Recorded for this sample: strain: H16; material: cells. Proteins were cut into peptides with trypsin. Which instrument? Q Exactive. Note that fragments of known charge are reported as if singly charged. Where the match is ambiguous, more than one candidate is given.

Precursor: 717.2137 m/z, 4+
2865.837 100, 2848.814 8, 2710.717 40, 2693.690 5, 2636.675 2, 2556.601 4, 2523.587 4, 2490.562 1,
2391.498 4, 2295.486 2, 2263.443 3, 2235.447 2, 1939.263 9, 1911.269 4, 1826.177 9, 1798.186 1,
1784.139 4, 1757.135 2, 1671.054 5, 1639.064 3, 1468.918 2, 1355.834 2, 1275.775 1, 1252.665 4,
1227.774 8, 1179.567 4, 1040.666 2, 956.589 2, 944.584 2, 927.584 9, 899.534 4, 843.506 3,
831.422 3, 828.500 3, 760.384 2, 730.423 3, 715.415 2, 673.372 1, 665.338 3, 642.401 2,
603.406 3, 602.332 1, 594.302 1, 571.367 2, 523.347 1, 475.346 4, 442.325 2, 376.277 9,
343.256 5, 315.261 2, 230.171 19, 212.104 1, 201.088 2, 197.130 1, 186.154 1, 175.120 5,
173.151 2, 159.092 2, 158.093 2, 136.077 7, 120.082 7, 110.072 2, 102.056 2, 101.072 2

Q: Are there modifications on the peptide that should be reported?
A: Yes, namely a TMT 6/10/11-plex tag on the N-terminus, a TMT 6/10/11-plex tag on K6, a TMT 6/10/11-plex tag on K10 and a TMT 6/10/11-plex tag on K17.

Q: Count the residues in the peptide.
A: A total of 17 residues.

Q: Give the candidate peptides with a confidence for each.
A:
1. (tmt)-IVEAIK(tmt)DQLK(tmt)LPNLQVK(tmt) (99%)

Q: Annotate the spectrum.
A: 376.277 y1+ +K(tmt), 475.346 y2+ +V, 603.406 y3+ +Q, 927.584 y6+ +PNL, 1040.666 y7+ +L, 1639.064 y10+ +QLK(tmt), 2295.486 y14+, 2523.587 y16+ +VE, 343.256 b1+ +(tmt)-I, 442.325 b2+ +V, 571.367 b3+ +E, 642.401 b4+ +A, 1227.774 b7+ +IK(tmt)D, 1355.834 b8+ +Q, 1468.918 b9+ +L, 1826.177 b10+ +K(tmt), 1939.263 b11+ +L, 2263.443 b14+ +PNL, 2391.498 b15+ +Q, 2490.562 b16+ +V, 315.261 a1+, 1798.186 a10+, 1911.269 a11+, 2235.447 a14+, 2865.837 precursor+, 101.072 imm(Q), 102.056 imm(E), 230.171 cleaved tag

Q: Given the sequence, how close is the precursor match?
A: theoretical_mz=717.2132; error=+0.7 ppm.

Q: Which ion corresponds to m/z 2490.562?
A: Peak m/z 2490.562 -> b16+: the first 16 residues (IVEAIKDQLKLPNLQV), charge 1+.